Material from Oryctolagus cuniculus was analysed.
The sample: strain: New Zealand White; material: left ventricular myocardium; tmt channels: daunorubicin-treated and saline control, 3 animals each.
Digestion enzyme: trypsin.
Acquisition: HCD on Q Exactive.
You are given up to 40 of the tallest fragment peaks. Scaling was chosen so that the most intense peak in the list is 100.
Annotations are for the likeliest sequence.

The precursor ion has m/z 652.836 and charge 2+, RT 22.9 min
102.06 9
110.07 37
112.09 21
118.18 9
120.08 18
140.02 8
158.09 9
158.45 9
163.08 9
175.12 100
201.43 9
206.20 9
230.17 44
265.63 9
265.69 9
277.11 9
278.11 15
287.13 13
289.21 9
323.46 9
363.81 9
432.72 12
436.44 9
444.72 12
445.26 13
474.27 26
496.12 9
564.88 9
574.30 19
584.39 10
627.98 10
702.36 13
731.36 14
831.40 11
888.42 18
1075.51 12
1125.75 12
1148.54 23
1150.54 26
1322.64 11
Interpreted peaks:
* 175.12 = y1+
* 474.27 = y4+
* 731.36 = y6+
* 445.26 = b2+
* 574.30 = b3+
* 702.36 = b4+
* 831.40 = b5+
* 888.42 = b6+
* 158.09 = y1-NH3+
* 287.13 = y2-NH3+
* 289.21 = a1+
* 102.06 = immonium E
* 112.09 = immonium R-NH3
* 230.17 = cleaved tag
Candidate peptides:
1) [+229.1629]-SQEQEGLER: near certain, 99%
Modified residues: a TMT 6/10/11-plex tag on the N-terminus
Explained intensity: 50%
Cleavages seen: 6 of 8
Residues the ladder does not order: S1-Q2, L7-E8